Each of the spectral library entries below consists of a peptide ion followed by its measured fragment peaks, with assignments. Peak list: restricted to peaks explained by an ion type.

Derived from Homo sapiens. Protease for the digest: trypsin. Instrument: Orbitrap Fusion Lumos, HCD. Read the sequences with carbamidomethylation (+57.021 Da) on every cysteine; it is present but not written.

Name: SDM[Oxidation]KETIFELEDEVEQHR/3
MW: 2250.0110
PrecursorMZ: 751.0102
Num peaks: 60
175.070 4 a2
175.118 29 y1
187.143 11 internal TI-CO
197.128 7 internal TI-H2O
201.122 6 internal EV-CO
203.065 6 b2
215.138 16 internal TI
227.065 4 internal ED-H2O
229.117 6 internal EV
233.163 6 internal IF-CO
243.133 13 internal EL
245.075 8 internal ED
249.122 7 internal FE-CO
261.159 4 internal IF
276.136 11 y4-H2O++
277.117 28 internal FE
312.177 20 y2
350.101 7 b3
358.160 8 internal LED
390.195 13 y6-H2O++
440.234 29 y3
456.710 7 y7++
491.246 8 internal ETIF
512.225 6 y8-H2O++
521.232 6 y8++
543.239 6 b5-CH4SO
549.241 4 b9++
569.277 55 y4
577.773 12 y9++
589.225 8 b5-H2O
607.235 8 b5
644.285 5 b6-CH4SO
668.344 49 y5
683.654 5 y16+++
690.273 10 b6-H2O
708.284 21 b6
715.827 12 y11++
729.674 6 precursor-CH4SO+++
757.369 10 b7-CH4SO
763.369 6 y12-H2O++
772.367 5 y12++
779.374 19 y6-H2O
793.371 5 a7
797.387 51 y6
803.356 13 b7-H2O
821.367 33 b7
887.415 6 y14++
895.393 8 y7-NH3
912.412 100 y7
950.424 7 b8-H2O
968.435 14 b8
1023.442 23 y8-H2O
1033.477 10 b9-CH4SO
1041.454 91 y8
1079.465 12 b9-H2O
1097.477 24 b9
1154.537 47 y9
1265.567 7 y10-H2O
1283.576 18 y10
1430.643 14 y11
Probability correct: 0.99

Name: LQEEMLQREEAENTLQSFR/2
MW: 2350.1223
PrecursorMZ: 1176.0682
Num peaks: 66
158.092 21 y1-NH3
175.118 87 y1
201.086 13 internal EA
207.112 13 internal SF-CO
225.122 15 b2-NH3
235.106 10 internal SF
242.149 70 b2
258.108 11 internal QE
259.091 13 internal EE
305.160 22 y2-NH3
322.186 24 y2
343.195 8 a3
371.191 24 b3
372.120 7 internal EEM-H2O
387.150 12 internal QEE
390.131 11 internal EEM
392.191 24 y3-NH3
409.218 38 y3
500.234 39 b4
503.218 9 internal EEML
520.250 13 y4-NH3
537.275 26 y4
613.265 8 b5-H2O
614.247 8 b5-NH3
631.273 24 b5
650.360 22 y5
740.362 20 y12++
744.355 16 b6
751.409 26 y6
804.385 11 y13++
848.426 17 y7-NH3
851.394 11 b14++
860.929 18 y14++
865.449 80 y7
917.945 8 y15-NH3++
926.452 80 y15++
982.463 9 y16-NH3++
990.972 77 y16++
994.488 24 y8
1028.515 27 b8
1055.495 11 y17++
1065.528 83 y9
1111.017 8 y18-NH3++
1129.562 19 a9
1157.558 24 b9
1167.058 100 precursor-H2O++
1194.572 64 y10
1258.604 21 a10
1286.600 63 b10
1305.611 13 y11-H2O
1323.611 90 y11
1357.630 23 b11
1458.680 12 a12
1462.691 41 y12-NH3
1486.676 55 b12
1572.729 16 a13
1573.723 30 a13 isotope
1590.749 33 y13-NH3
1600.721 20 b13
1673.772 11 a14
1684.745 9 b14-NH3
1701.773 17 b14
1703.816 28 y14-NH3
1786.854 16 a15
1814.845 20 b15
1942.906 18 b16
Probability correct: 0.99